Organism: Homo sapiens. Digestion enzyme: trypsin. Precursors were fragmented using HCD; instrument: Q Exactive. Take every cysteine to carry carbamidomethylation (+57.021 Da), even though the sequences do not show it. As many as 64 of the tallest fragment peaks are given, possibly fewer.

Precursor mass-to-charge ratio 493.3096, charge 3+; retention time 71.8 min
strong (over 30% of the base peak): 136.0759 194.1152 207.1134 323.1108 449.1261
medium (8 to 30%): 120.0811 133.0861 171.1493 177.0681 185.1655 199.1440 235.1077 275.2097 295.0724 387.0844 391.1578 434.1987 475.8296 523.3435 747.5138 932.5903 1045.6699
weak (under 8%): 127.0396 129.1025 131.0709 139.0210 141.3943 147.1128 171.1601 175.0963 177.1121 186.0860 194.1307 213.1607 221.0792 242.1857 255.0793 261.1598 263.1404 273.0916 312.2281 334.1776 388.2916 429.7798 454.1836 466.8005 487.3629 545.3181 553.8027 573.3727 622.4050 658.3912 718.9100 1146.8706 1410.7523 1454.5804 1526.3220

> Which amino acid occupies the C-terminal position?
Lysine, symbol K.

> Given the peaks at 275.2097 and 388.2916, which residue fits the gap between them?
Measured gap 113.0819 versus residue mass 113.0841: a match to leucine or isoleucine (L/I).

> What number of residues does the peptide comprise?
Number of residues: 13.

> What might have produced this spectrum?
{"AYVVLGQFLVLKK": "99%"}

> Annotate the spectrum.
147.1128 [y_1], 275.2097 [y_2], 388.2916 [y_3], 487.3629 [y_4], 747.5138 [y_6], 932.5903 [y_8], 466.8005 [y_8 2+], 1045.6699 [y_9], 523.3435 [y_9 2+], 622.4050 [y_11 2+], 235.1077 [b_2], 334.1776 [b_3], 129.1025 [y_1-H2O], 429.7798 [y_7-NH3 2+], 207.1134 [a_2], 312.2281 [internal VVL], 120.0811 [immonium F], 136.0759 [immonium Y]

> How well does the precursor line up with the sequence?
By calculation the m/z is 493.3096, which means an error of +0.1 ppm.

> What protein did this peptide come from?
Barrier-to-autointegration factor (BANF1, O75531), residues 42 to 54.

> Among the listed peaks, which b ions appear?
b2 and b3.

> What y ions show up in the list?
y1, y2, y3, y4, y6, y8, y9 and y11.